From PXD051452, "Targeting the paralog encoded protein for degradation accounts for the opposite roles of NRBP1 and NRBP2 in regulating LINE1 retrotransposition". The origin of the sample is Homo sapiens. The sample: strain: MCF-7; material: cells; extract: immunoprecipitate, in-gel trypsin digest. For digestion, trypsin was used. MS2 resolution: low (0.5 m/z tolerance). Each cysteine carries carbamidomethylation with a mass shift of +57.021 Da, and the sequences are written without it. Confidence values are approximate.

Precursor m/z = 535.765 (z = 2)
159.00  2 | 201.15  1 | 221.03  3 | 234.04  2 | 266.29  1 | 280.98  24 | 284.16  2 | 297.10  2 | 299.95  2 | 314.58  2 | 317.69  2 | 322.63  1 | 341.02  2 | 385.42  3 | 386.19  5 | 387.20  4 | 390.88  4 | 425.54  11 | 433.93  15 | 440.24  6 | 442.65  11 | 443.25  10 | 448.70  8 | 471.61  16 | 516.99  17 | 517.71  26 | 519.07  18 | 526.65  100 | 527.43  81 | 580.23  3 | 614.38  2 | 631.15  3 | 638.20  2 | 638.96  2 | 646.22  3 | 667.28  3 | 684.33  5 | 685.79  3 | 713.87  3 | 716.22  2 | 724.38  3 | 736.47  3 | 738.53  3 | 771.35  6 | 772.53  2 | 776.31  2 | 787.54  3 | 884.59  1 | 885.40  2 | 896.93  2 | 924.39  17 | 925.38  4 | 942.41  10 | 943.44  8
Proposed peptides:
* GELSEDRHK, almost certain, 99%
Modifications: none | Calculated mass: 1069.5152 Da | Explained intensity: 39% | Backbone bonds with an ion: 6 of 8 | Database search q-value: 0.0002 | From protein: Regulator of nonsense transcripts 2 (UPF2, Q9HAU5) | Location: 389-397 | Observed mass: 1069.515 Da
Ions assigned:
m/z 284.16: y2
m/z 386.19: y6++
m/z 387.20: b4
m/z 433.93: y7-H2O++
m/z 440.24: y3
m/z 442.65: y7++
m/z 526.65: precursor-H2O++
m/z 631.15: b6
m/z 667.28: y5-NH3
m/z 684.33: y5
m/z 771.35: y6
m/z 772.53: y6 isotope
m/z 924.39: b8
m/z 925.38: b8 isotope